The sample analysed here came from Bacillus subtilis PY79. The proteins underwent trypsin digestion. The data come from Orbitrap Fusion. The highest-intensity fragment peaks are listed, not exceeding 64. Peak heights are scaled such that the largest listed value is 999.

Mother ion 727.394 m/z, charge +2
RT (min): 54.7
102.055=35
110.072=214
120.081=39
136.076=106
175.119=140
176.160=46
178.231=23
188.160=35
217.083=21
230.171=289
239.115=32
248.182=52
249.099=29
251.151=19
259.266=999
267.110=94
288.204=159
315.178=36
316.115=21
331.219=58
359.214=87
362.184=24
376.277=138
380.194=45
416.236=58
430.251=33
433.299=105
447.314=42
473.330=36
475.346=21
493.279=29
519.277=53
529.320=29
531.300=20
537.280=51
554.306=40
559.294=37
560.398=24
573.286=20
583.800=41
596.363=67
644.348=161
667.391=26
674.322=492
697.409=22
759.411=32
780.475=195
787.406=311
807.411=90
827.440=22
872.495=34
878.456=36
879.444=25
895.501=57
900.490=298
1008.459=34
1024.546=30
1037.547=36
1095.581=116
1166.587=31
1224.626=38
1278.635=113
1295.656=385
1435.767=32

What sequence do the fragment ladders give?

Given a precursor m/z of 727.394 and a charge of 2+, the neutral mass equals 1452.773 Da.

Beginning at water plus a proton (19.018), read the y ions from the C-terminus:
y1 175.119: +156.101 = R
y2 288.204: +113.085 = L/I
y4 554.306: +266.102 = a gap, perhaps E + H
y5 667.391: +113.085 = L/I
y6 780.475: +113.084 = L/I
y7 895.501: +115.026 = D
y8 1024.546: +129.045 = E
y9 1095.581: +71.035 = A
The gap from the last y ion to the whole peptide (MH+) is 358.20, which corresponds to E with the terminal +229.16

b series, N-terminal end first, starting from the mass of a proton (1.007):
b1 359.214: +358.207 = E with the terminal +229.16
b2 430.251: +71.037 = A
b3 559.294: +129.043 = E
b4 674.322: +115.028 = D
b5 787.406: +113.084 = L/I
b6 900.490: +113.084 = L/I
b7 1037.547: +137.057 = H
b8 1166.587: +129.040 = E
End of the b ladder to MH+ - H2O: 269.18 = a gap, perhaps L/I + R

The matched peptide reads [+229.1629]-EAEDIIHELR and has a calculated mass of 1452.778 Da. These steps cannot tell L from I.

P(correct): 0.99
Ions assigned: 102.055: imm E; 110.072: imm H; 175.119: y1; 230.171: whole tag; 239.115: internal HE-CO; 249.099: internal HE-H2O; 251.151: internal IH; 267.110: internal HE; 288.204: y2; 316.115: internal AED; 331.219: a1; 359.214: b1; 362.184: internal IHE-H2O; 380.194: internal IHE; 430.251: b2; 493.279: internal IIHE; 519.277: b7^2; 531.300: a3; 537.280: y4-NH3; 554.306: y4; 559.294: b3; 583.800: b8^2; 667.391: y5; 674.322: b4; 759.411: a5; 780.475: y6; 787.406: b5; 872.495: a6; 895.501: y7; 900.490: b6; 1024.546: y8; 1037.547: b7; 1095.581: y9; 1166.587: b8